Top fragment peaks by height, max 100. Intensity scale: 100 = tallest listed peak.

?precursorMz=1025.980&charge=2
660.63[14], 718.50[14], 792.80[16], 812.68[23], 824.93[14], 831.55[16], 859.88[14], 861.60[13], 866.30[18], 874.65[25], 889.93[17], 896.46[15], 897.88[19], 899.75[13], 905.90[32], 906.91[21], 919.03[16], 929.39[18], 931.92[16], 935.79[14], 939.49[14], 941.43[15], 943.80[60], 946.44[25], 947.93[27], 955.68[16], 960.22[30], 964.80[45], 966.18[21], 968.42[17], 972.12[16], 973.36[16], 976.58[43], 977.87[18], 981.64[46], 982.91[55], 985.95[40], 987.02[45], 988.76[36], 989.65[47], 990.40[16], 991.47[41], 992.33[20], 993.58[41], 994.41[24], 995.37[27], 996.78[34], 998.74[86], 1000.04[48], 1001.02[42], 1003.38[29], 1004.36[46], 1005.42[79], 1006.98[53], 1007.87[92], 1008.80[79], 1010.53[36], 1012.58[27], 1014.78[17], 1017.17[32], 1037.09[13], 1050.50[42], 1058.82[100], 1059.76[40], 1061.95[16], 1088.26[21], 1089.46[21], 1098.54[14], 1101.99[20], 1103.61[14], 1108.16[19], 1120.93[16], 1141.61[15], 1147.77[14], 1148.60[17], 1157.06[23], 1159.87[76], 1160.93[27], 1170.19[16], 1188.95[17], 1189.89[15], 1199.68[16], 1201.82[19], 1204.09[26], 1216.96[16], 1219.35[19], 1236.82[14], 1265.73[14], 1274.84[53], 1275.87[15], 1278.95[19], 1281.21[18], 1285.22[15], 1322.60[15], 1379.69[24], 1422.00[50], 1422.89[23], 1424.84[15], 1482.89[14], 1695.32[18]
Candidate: QEVSWFDTPENSSGAIGAR - good
Modified residues: none | Chemical formula: C88H131N25O32 | Intensity explained: 21% | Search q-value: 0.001 | Order not fixed by the main ion series: Q1-E2, V3-W5, P9-N11, S12-R19
Assigned peaks: 718.50 = y8+, 874.65 = b7-H2O+, 897.88 = y17++, 976.58 = b8-NH3+, 993.58 = b8+, 994.41 = b8+ M+1, 1017.17 = parent-H2O++, 1058.82 = y11+, 1059.76 = y11+ M+1, 1159.87 = y12+, 1160.93 = y12+ M+1, 1201.82 = b10-H2O+, 1274.84 = y13+, 1275.87 = y13+ M+1, 1422.00 = y14+, 1422.89 = y14+ M+1

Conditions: Sample source (organism): Selaginella moellendorffii. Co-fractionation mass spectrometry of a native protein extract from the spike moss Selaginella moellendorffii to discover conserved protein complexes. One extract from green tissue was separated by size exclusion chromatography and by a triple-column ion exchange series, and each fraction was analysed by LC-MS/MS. The sample: run type: fraction series; material: green tissue; extract: native protein extract, size exclusion chromatography; fraction: SEC fraction 12. Digestion protease: trypsin. The spectra were recorded on Orbitrap Fusion Lumos. The fragment scans are low resolution (about ±0.5 m/z).